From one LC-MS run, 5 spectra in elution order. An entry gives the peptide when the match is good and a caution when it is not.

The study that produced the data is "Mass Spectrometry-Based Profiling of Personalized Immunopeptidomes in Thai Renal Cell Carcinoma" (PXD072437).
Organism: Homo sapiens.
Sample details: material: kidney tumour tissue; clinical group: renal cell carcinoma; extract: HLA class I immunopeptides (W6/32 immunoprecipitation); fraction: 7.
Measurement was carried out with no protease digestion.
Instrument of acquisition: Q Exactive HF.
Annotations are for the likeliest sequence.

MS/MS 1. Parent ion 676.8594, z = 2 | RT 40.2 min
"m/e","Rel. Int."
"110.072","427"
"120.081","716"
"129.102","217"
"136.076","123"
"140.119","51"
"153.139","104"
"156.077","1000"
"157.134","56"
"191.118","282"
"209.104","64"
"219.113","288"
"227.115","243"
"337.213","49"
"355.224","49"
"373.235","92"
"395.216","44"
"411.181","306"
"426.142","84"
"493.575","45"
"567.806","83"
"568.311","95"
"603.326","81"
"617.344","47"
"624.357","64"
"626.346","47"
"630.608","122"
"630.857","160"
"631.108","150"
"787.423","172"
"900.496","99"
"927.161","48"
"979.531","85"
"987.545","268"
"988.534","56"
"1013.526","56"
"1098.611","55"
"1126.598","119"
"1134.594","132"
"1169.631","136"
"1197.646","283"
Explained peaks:
- 156.077: y1+
- 227.115: y2+
- 624.357: y5+
- 787.423: y6+
- 900.496: y7+
- 987.545: y8+
- 1134.594: y9+
- 567.806: y9++
- 603.326: y10++
- 219.113: b2+
- 1013.526: b8+
- 1126.598: b9+
- 1197.646: b10+
- 209.104: y2-H2O+
- 191.118: a2+
- 1098.611: a9+
- 110.072: imm(H)
- 120.081: imm(F)
- 136.076: imm(Y)
- 568.311: y9++ isotope
Top candidate: FAFSLYRQLAH
Chance of being right: 0.99
Modifications: none; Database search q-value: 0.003

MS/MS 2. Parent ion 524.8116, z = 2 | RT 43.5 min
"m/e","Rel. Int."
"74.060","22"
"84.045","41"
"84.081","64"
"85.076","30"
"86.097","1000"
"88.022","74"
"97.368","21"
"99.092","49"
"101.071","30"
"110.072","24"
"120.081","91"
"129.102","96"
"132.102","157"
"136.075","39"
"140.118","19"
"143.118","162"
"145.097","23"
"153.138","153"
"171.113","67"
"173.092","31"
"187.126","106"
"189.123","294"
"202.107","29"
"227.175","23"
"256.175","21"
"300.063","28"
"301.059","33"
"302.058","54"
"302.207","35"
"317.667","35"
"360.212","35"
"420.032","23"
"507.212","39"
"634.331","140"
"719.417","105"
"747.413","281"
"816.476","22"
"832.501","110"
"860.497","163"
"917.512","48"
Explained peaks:
- 132.102: y1+
- 189.123: y2+
- 302.207: y3+
- 256.175: b2+
- 634.331: b5+
- 317.667: b5++
- 747.413: b6+
- 860.497: b7+
- 917.512: b8+
- 171.113: y2-H2O+
- 719.417: a6+
- 832.501: a7+
- 227.175: LL internal
- 84.045: imm(Q-NH3)
- 86.097: imm(L/I)
- 101.071: imm(Q)
- 136.075: imm(Y)
Top candidate: VRYSQLLGL
Chance of being right: 0.95
Modifications: none; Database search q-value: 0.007

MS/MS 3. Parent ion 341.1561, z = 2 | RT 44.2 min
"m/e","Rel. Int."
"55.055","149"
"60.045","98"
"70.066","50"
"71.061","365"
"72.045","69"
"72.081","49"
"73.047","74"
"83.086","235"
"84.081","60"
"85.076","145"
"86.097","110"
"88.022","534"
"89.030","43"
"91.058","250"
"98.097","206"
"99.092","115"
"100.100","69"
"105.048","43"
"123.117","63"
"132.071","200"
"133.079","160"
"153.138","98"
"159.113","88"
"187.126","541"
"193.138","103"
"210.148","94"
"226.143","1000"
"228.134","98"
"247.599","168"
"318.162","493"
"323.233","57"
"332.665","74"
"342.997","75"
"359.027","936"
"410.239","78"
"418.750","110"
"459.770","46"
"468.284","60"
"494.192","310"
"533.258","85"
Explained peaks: none made
Top candidate: no confident match

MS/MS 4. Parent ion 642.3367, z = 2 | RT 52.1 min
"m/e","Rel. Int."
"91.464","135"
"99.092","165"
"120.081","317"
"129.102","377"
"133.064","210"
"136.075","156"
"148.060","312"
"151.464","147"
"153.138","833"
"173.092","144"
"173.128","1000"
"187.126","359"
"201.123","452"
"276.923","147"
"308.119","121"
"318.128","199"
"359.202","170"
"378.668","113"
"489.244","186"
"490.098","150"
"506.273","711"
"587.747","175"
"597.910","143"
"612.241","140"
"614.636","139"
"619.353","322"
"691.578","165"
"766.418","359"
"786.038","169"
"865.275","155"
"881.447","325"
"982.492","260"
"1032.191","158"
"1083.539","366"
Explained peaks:
- 506.273: y4+
- 619.353: y5+
- 766.418: y6+
- 881.447: y7+
- 982.492: y8+
- 1083.539: y9+
- 201.123: b2+
- 489.244: y4-NH3+
- 173.128: a2+
- 318.128: TTD internal
- 120.081: imm(F)
Top candidate: SITTDFIPSFR
Chance of being right: 0.99
Modifications: none; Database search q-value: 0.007

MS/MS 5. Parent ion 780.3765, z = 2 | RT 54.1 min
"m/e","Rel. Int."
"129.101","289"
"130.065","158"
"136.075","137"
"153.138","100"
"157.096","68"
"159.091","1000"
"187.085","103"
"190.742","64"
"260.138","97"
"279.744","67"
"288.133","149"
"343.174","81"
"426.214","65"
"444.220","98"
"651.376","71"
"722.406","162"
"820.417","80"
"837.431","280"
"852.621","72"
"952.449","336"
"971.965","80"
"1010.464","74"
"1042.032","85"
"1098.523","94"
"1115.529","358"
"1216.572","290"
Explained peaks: none made
Top candidate: no reliable match